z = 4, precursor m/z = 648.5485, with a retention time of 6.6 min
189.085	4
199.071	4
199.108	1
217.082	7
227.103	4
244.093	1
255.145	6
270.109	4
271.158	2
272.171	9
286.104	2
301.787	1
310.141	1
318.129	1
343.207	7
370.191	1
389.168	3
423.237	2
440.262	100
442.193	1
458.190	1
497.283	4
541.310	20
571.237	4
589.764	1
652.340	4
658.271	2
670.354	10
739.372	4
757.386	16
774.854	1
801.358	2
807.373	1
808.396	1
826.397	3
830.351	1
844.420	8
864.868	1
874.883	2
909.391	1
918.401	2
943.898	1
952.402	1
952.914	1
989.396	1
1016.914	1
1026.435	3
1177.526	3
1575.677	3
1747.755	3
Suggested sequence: ATDTSDEKNKSPETNESSETPAPR (prob. 90%)
PTMs: none
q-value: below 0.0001
Protein: Uncharacterized protein (SMACR_03236, A0A8S9A1E8)
Protein positions: 103-126
Protein's organism: Sordaria macrospora
Residues the ladder does not order: A1-T4, S5-S11, P12-E16, P23-R24
Peak assignments:
189.085	4 internal TS
199.071	4 internal TD-H2O
199.108	1 internal TP
217.082	7 internal TD
227.103	4 internal PE
244.093	1 internal NE
255.145	6 y2-NH3
270.109	4 b3-H2O
271.158	2 y5^2
272.171	9 y2
286.104	2 ?
301.787	1 ?
310.141	1 ?
318.129	1 internal TDT
343.207	7 y3
370.191	1 y7-H2O^2
389.168	3 b4
423.237	2 y4-NH3
440.262	100 y4
442.193	1 internal PETN
458.190	1 b5-H2O
497.283	4 ?
541.310	20 y5
571.237	4 internal PETNE
589.764	1 ?
652.340	4 y6-H2O
658.271	2 internal PETNES
670.354	10 y6
739.372	4 y7-H2O
757.386	16 y7
774.854	1 ?
801.358	2 b15-NH3^2
807.373	1 ?
808.396	1 ?
826.397	3 y8-H2O
830.351	1 b8-H2O
844.420	8 y8
864.868	1 ?
874.883	2 ?
909.391	1 b17-NH3^2
918.401	2 ?
943.898	1 ?
952.402	1 b18-H2O^2
952.914	1 b18-NH3^2
989.396	1 ?
1016.914	1 ?
1026.435	3 ?
1177.526	3 b11
1575.677	3 ?
1747.755	3 b16

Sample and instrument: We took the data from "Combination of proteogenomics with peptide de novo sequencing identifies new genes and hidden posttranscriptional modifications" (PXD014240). The sample derives from Sordaria macrospora. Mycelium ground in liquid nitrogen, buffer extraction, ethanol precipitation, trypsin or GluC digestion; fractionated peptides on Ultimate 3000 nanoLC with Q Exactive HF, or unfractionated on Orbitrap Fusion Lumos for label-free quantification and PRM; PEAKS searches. The sample: strain: R19027 (wild type); genotype: wild type; genome: PRJNA391581; material: mycelium; time: 7 days; medium: BMM liquid medium; method: trypsin digestion, pH 8. Cleaved with trypsin.